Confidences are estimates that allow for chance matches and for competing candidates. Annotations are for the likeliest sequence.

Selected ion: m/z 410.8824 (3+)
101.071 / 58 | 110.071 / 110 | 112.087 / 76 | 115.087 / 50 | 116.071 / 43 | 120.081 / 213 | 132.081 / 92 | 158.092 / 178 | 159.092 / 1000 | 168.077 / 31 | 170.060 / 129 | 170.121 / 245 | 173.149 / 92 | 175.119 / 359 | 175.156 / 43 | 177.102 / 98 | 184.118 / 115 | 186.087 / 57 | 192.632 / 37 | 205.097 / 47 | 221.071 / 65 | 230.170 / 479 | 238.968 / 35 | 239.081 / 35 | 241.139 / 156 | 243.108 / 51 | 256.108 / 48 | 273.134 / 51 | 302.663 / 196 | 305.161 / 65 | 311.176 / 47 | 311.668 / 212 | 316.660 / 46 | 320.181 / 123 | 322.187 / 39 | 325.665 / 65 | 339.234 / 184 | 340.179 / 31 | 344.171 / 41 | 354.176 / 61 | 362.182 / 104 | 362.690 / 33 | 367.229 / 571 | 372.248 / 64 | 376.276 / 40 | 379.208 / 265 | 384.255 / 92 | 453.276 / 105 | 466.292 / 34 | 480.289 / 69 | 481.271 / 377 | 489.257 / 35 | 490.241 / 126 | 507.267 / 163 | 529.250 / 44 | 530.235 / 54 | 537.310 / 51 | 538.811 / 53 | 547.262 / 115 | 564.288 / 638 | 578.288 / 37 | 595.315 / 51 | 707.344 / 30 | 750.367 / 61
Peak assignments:
mz,ion
175.119,y1 +R
322.187,y2 +F
379.208,y3 +G
507.267,y4 +Q
564.288,y5 +G
750.367,y6 +W
367.229,b1 +[TMT6plex]-H
184.118,b1++
481.271,b2 +N
241.139,b2++
362.690,b4++ +WG
158.092,y1-NH3
305.161,y2-NH3
362.182,y3-NH3
489.257,y4-H2O
490.241,y4-NH3
547.262,y5-NH3
325.665,b3-NH3++
707.344,b4-NH3
354.176,b4-NH3++
339.234,a1
453.276,a2
177.102,internal-GF-CO
186.087,internal-GQ
205.097,internal-GF
243.108,internal-GQG
101.071,immonium Q
110.071,immonium H
112.087,immonium R-NH3
120.081,immonium F
159.092,immonium W
230.170,whole tag
Matches:
- [TMT6plex]-HNWGQGFR (prob. 99%)
Mods: a TMT 6/10/11-plex tag on the N-terminus
Precursor error: -0.3 ppm
Bonds covered: 7 of 7
Precursor neutral mass: 1229.625 Da

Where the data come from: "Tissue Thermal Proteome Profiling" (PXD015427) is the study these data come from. In terms of species, the sample is from Rattus norvegicus. Enzyme used for proteolysis: trypsin. Spectra were recorded on Q Exactive using HCD fragmentation.